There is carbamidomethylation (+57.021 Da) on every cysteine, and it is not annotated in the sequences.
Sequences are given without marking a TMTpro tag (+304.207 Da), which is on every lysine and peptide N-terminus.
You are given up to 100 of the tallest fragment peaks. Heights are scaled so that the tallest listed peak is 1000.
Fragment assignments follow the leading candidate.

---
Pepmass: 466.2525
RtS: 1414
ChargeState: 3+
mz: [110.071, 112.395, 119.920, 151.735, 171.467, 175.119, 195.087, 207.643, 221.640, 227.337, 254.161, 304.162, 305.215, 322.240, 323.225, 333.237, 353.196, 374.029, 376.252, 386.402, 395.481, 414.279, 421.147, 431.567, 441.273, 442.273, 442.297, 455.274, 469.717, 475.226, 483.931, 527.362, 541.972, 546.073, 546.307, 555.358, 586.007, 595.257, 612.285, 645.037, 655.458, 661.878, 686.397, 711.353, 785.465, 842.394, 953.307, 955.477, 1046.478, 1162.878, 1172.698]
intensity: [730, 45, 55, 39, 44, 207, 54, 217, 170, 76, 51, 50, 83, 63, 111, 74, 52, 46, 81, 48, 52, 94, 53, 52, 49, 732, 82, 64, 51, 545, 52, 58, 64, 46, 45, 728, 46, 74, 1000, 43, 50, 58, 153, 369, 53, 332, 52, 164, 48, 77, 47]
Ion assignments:
mz,ion
175.119,y1 +R
304.162,y2 +E
475.226,y4 +GN
612.285,y5 +H
711.353,y6 +V
842.394,y7 +M
955.477,y8 +L
442.273,b1 +H
221.640,b1++
555.358,b2 +L
686.397,b3 +M
785.465,b4 +V
595.257,y5-NH3
414.279,a1
527.362,a2
195.087,internal-HG
110.071,imm(H)
305.215,cleaved tag
Sequence: HLMVHGNER
Match probability: 99%
Modifications: only the fixed ones
Elemental formula: C53[13C]7H98N18[15N]2O16S
Calculated monoisotopic mass: 1395.7366 Da
Explained intensity: 73%
Bonds covered: 7 of 8
Precursor neutral mass: 1395.736 Da
Specificity: one end was not made by the enzyme
Stretches of unproven order: G6-N7

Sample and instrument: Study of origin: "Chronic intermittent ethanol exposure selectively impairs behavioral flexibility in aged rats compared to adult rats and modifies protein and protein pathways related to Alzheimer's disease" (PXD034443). Source organism: Rattus norvegicus. Recorded for this sample: material: hippocampus; time: aged (70 weeks old at start); tmt mix: ethanol gavage and water gavage rats; fraction: 2. Cleaved with trypsin. Measured on Q Exactive HF.